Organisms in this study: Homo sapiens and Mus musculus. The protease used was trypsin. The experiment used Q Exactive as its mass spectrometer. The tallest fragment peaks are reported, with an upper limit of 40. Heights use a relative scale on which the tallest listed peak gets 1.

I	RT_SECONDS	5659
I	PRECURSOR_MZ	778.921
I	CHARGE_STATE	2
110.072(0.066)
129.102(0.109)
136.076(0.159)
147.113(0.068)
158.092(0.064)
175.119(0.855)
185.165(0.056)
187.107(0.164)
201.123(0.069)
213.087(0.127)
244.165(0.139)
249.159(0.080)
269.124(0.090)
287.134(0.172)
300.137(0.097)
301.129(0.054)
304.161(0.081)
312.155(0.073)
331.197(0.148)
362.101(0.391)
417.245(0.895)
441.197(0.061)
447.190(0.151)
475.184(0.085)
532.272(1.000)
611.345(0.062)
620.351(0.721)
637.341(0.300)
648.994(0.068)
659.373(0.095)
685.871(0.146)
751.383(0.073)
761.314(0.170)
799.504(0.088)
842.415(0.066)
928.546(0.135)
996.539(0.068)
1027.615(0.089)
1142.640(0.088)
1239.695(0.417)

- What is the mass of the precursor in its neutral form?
  From (m/z − 1.00728) × 2 we get 1555.827 Da.

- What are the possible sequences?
  1. VSMPDVELNLKSPK - firm

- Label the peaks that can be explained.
  620.351 [y11^2], 1239.695 [y11], 187.107 [b2], 331.197 [y3], 685.871 [y12^2], 244.165 [y2], 928.546 [y8], 129.102 [y1-H2O], 300.137 [b3-H2O], 1027.615 [y9], 1142.640 [y10], 799.504 [y7], 312.155 [internal PDV], 147.113 [y1], 611.345 [y11-H2O^2], 441.197 [internal PDVE]

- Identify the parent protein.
  Neuroblast differentiation-associated protein AHNAK (AHNAK, Q09666, Homo sapiens), residues 3415 to 3428.

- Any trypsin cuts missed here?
  1 found, after K11.